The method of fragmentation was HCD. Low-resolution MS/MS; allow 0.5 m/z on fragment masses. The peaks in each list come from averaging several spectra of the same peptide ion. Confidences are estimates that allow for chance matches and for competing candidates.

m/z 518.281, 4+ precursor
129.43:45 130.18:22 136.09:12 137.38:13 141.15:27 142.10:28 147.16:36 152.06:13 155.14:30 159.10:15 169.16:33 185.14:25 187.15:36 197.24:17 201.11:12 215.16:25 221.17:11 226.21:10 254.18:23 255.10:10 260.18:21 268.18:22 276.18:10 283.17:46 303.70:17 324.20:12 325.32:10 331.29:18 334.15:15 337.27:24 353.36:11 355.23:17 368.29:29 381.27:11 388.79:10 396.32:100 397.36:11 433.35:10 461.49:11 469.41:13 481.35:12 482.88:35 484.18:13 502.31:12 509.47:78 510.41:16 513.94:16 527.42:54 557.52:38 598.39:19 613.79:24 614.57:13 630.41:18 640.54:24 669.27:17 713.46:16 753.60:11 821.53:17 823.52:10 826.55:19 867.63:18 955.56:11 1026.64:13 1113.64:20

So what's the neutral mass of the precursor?
2069.095 Da, where the mass equals 4 times (m/z − 1.00728).

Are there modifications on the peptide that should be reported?
Nope.

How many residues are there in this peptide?
It contains 18 residues.

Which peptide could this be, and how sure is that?
LTPGVTFQLSAELDHWKK, 0.99

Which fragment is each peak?
y1-NH3 at 130.18, y1 at 147.16, imm W at 159.10, a2 at 187.15, b2-H2O at 197.24, b2 at 215.16, y3 at 461.49, y9^2 at 557.52, y4 at 598.39, y5 at 713.46, y6 at 826.55, y7 at 955.56, y8 at 1026.64, y9 at 1113.64

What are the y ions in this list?
y1, y3, y4, y5, y6, y7, y8 and y9.

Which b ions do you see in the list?
b2.

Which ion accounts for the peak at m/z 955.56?
m/z 955.56 = y7; the last 7 residues (ELDHWKK), charge 1+.